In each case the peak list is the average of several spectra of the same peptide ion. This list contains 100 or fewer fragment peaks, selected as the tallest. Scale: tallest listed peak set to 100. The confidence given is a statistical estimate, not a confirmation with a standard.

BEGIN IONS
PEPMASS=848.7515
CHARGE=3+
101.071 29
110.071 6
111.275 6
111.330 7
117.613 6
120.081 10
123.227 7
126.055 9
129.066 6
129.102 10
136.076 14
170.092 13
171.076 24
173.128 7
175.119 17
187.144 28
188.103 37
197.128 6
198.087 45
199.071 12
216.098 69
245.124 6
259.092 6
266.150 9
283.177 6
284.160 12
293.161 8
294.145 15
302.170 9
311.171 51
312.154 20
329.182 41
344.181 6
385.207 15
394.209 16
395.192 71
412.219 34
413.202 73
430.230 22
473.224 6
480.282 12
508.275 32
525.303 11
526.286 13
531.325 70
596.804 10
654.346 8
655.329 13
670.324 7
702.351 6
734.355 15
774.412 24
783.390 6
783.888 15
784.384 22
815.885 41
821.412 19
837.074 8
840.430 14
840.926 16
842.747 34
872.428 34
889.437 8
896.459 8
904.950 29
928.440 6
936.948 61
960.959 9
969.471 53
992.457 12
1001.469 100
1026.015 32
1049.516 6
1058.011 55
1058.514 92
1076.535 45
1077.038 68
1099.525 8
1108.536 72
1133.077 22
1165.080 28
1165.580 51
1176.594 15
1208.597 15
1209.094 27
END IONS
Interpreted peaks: 175.119 [y1 +R], 531.325 [y5], 774.412 [y8 +GAD], 889.437 [y9 +D], 596.804 [y11^2 +FR], 670.324 [y12^2 +M(ox)], 734.355 [y13^2 +Q], 815.885 [y14^2 +Y], 872.428 [y15^2 +L], 936.948 [y16^2 +E], 1001.469 [y17^2 +E], 1058.011 [y18^2 +L], 1108.536 [y19^2 +T], 1165.080 [y20^2 +L], 1208.597 [y21^2 +S], 216.098 [b2 +QS], 329.182 [b3 +L], 430.230 [b4 +T], 245.124 [y2-NH3], 702.351 [y13-CH4SO^2], 783.888 [y14-CH4SO^2], 840.430 [y15-CH4SO^2], 904.950 [y16-CH4SO^2], 928.440 [y16-NH3^2], 969.471 [y17-CH4SO^2], 992.457 [y17-H2O^2], 1026.015 [y18-CH4SO^2], 1076.535 [y19-CH4SO^2], 1099.525 [y19-H2O^2], 1133.077 [y20-CH4SO^2], 1176.594 [y21-CH4SO^2], 198.087 [b2-H2O], 199.071 [b2-NH3], 311.171 [b3-H2O], 312.154 [b3-NH3], 412.219 [b4-H2O], 413.202 [b4-NH3], 525.303 [b5-H2O], 526.286 [b5-NH3], 654.346 [b6-H2O], 655.329 [b6-NH3], 783.390 [b7-H2O], 101.071 [a1], 188.103 [a2], 842.747 [parent-H2O^3], 129.066 [internal GA], 259.092 [internal EE], 284.160 [internal SLT-H2O], 302.170 [internal SLT], 344.181 [internal TLE], 385.207 [internal DGVI], 473.224 [internal TLEE], 120.081 [imm. F], 136.076 [imm. Y], 784.384 [y14-CH4SO^2 iso1], 840.926 [y15-CH4SO^2 iso1], 1058.514 [y18^2 iso1], 1077.038 [y19-CH4SO^2 iso1], 1165.580 [y20^2 iso1], 1209.094 [y21^2 iso1]
Plausible peptides: {"QSLTLEELYQM(ox)FRDGADGVISR": "firm, 99%"}
Mods: oxidation on M11; Theoretical neutral mass: 2543.2326 Da; Cleavages seen: 15 of 21

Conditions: Sample from Escherichia coli. Which fragmentation method? HCD.